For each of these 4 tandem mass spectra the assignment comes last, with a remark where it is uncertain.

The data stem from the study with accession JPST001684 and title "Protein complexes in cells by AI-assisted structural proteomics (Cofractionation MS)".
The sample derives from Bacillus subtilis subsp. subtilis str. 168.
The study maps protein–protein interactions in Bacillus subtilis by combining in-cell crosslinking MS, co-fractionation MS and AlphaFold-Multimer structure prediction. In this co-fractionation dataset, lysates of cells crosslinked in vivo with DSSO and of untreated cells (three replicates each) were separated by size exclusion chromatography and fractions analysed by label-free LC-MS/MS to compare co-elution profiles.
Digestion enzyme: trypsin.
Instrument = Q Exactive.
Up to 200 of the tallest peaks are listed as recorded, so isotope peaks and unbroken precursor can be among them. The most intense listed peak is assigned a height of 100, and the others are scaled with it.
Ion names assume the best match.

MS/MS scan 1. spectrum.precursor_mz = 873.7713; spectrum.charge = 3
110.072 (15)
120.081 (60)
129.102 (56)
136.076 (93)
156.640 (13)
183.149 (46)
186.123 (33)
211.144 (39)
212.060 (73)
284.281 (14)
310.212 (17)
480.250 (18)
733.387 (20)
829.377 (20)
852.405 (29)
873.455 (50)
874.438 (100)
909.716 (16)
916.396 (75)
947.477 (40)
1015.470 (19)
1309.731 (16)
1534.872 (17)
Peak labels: 480.250 y4; 829.377 y7; 916.396 y8; 1015.470 y9; 947.477 b8; 129.102 y1-H2O; 852.405 y8-CH4SO; 1309.731 b12-H2O; 183.149 LP-CO internal; 211.144 LP internal; 310.212 PLV internal; 120.081 immonium F; 136.076 immonium Y
Match: DVKNEFTLPLVAYNVSGEYSM[+15.9949]VK, probability 60%
Measured neutral mass: 2618.292 Da

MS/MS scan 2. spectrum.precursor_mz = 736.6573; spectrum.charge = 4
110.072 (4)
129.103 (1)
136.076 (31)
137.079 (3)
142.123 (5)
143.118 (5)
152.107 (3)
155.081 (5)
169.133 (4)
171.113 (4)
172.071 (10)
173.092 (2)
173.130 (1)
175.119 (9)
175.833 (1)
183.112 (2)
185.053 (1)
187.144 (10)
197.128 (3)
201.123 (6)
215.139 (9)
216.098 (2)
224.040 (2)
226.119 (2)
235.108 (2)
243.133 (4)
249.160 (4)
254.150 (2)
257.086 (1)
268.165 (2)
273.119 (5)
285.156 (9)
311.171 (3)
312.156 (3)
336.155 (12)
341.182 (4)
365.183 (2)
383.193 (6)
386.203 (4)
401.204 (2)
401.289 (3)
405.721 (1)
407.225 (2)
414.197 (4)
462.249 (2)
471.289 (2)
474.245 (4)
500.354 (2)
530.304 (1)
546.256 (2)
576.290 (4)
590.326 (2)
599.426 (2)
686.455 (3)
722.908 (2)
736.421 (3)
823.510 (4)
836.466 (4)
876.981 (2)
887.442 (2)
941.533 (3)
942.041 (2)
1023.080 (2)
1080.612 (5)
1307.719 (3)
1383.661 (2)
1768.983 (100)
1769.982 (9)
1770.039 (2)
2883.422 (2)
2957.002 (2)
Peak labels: 175.119 y1; 401.289 y3; 500.354 y4; 599.426 y5; 686.455 y6; 823.510 y7; 1080.612 y9; 722.908 y12++; 836.466 y15++; 1768.983 y16; 590.326 y16+++; 941.533 y17++; 1023.080 y18++; 215.139 b2; 386.203 b4; 197.128 b2-H2O; 311.171 b3-H2O; 312.156 b3-NH3; 187.144 a2; 143.118 GI-CO internal; 155.081 PG internal; 171.113 GI internal; 172.071 NG internal; 173.092 TA internal; 173.130 VT-CO internal; 183.112 VT-H2O internal; 201.123 VT internal; 216.098 TN internal; 235.108 AY internal; 243.133 IE internal; 268.165 IPG internal; 273.119 TNG internal; 285.156 NGI internal; 336.155 TAY internal; 401.204 EVTA internal; 414.197 NGIE internal; 462.249 PGIGH internal; 576.290 PGIGHN internal; 110.072 immonium H; 136.076 immonium Y; 137.079 immonium Y isotope; 942.041 y17++ isotope; 1769.982 y16 isotope
Match: LTNGIEVTAYIPGIGHNLQEHSVVLIR, probability 99%
Calculated monoisotopic mass: 2942.5978 Da | Measured neutral mass: 2942.600 Da

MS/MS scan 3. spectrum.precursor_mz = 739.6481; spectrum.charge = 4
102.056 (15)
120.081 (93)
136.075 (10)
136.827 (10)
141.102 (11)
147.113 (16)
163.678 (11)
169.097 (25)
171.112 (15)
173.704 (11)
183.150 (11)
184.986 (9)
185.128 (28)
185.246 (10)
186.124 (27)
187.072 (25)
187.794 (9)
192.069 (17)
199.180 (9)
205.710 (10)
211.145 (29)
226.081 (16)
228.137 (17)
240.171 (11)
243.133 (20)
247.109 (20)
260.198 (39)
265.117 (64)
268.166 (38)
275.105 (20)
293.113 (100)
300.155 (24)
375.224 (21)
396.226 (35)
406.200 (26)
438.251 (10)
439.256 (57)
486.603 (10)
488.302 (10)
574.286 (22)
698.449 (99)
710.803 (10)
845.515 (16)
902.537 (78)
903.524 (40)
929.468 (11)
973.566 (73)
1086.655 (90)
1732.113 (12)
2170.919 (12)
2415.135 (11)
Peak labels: 147.113 y1; 260.198 y2; 375.224 y3; 488.302 y4; 698.449 y6; 845.515 y7; 902.537 y8; 973.566 y9; 1086.655 y10; 293.113 b2; 406.200 b3; 574.286 b5; 929.468 b9; 275.105 b2-H2O; 102.056 a1; 265.117 a2; 141.102 PA-CO internal; 169.097 PA internal; 171.112 AV internal; 183.150 IP-CO internal; 185.128 AL internal; 187.072 DA internal; 211.145 IP internal; 228.137 VQ internal; 243.133 LE internal; 268.166 PAV internal; 300.155 GLE internal; 396.226 PAVQ internal; 439.256 PLID internal; 120.081 immonium F; 136.075 immonium Y
Match: EYIPAVQAGLEDALENGVLAGFPLIDIK, probability 90%
Calculated monoisotopic mass: 2954.5641 Da | Measured neutral mass: 2954.563 Da

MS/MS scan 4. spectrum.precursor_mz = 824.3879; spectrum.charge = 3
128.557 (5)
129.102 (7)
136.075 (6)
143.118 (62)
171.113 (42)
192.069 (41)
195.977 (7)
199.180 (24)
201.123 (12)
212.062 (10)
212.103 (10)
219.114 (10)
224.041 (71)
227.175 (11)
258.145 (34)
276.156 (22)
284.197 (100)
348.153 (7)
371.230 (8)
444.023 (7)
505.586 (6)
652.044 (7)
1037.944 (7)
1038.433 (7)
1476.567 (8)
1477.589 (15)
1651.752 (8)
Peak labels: 276.156 y2; 1037.944 y18++; 171.113 b2; 284.197 b3; 129.102 y1-H2O; 258.145 y2-H2O; 143.118 a2; 199.180 II-CO internal; 201.123 LS internal; 212.103 PN internal; 227.175 II internal; 371.230 ILSG internal; 136.075 immonium Y
Match: GIILSGGPNSVYDENSFRC[+71.0371]DEK, probability 60%
Measured neutral mass: 2470.142 Da